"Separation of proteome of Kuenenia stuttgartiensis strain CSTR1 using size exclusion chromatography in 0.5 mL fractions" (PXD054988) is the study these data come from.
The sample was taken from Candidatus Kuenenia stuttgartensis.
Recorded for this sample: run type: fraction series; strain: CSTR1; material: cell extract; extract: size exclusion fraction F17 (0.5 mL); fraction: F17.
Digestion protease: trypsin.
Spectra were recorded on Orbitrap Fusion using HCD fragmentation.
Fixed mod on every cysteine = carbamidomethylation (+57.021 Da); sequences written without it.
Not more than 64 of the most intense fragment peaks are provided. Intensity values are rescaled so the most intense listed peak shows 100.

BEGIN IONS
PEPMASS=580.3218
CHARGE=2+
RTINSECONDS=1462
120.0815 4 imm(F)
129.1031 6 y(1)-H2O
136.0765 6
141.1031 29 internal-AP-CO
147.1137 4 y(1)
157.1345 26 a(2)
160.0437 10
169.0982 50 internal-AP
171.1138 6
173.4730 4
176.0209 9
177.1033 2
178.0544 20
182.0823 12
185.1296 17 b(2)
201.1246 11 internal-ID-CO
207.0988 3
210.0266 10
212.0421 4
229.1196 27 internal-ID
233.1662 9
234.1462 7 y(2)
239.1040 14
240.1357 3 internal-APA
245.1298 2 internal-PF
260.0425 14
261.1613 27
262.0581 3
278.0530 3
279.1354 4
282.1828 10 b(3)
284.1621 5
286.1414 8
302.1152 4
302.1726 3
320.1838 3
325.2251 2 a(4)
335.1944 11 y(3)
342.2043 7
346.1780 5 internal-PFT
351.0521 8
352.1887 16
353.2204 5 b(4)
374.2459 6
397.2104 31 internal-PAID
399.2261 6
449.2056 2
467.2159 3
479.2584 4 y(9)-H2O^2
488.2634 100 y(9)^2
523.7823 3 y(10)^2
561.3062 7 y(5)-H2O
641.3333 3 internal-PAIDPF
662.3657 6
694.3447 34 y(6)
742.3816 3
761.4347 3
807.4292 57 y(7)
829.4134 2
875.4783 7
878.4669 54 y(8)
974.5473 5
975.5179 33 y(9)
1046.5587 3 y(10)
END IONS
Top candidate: IAPAIDPFTSK (0.99)
Chemical formula: C54H86N12O16
Share of listed intensity explained: 68%
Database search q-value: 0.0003
Species: Kuenenia stuttgartiensis
Measured neutral mass: 1158.629 Da
Cleavage: one end was not made by the enzyme